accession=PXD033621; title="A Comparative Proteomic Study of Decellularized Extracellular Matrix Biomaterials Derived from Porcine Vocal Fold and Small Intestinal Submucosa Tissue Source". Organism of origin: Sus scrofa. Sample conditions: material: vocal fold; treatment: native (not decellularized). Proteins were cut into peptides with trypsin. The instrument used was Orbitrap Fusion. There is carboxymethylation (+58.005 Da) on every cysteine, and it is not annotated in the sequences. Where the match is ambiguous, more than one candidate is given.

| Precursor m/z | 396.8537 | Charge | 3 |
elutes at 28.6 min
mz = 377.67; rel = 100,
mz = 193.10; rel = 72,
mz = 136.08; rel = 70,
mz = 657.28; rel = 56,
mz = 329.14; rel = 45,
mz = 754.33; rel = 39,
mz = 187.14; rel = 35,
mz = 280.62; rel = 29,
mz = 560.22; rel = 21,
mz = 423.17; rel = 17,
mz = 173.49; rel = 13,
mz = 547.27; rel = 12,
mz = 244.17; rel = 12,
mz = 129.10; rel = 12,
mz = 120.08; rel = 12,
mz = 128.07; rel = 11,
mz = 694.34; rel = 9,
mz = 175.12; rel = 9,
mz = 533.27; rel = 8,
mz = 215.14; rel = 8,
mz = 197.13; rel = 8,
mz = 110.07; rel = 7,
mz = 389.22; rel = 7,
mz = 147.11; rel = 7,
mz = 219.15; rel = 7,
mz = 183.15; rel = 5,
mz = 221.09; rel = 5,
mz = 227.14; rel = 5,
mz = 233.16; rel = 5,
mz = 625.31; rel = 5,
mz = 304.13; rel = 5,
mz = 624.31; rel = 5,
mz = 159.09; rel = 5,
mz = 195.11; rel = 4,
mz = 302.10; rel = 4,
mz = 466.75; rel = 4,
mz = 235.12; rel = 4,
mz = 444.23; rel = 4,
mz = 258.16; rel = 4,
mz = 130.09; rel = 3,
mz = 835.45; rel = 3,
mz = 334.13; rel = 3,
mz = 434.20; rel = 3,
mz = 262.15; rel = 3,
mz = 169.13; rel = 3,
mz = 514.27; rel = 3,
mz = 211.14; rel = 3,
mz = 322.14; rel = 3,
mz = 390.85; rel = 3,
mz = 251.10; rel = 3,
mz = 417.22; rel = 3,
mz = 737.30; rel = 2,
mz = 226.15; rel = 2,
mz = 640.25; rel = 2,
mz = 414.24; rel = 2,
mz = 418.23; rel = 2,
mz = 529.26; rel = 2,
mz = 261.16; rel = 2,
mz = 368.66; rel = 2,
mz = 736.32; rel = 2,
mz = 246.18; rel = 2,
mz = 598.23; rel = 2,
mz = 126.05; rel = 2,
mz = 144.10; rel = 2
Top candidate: GYTLPPHCSR (0.99)
Error: -0.1 ppm | Bonds covered: 8 of 9 | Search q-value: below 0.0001 | Protein: Creatine kinase M-type (CKM, Q5XLD3) | Taxon: Sus scrofa | Measured neutral mass: 1187.539 Da
Matched peaks: 110.07 = immonium H, 136.08 = immonium Y, 175.12 = y1, 183.15 = LP-28 internal, 187.14 = TL-28 internal, 193.10 = a2, 195.11 = PP internal, 197.13 = TL-18 internal, 211.14 = LP internal, 215.14 = TL internal, 221.09 = b2, 235.12 = PH internal, 262.15 = y2, 280.62 = y4^2, 304.13 = b3-18, 322.14 = b3, 329.14 = y5^2, 368.66 = y6-18^2, 377.67 = y6^2, 390.85 = parent-18^3, 417.22 = b4-18, 423.17 = y3, 514.27 = b5-18, 560.22 = y4, 640.25 = y5-17, 657.28 = y5, 736.32 = y6-18, 737.30 = y6-17, 754.33 = y6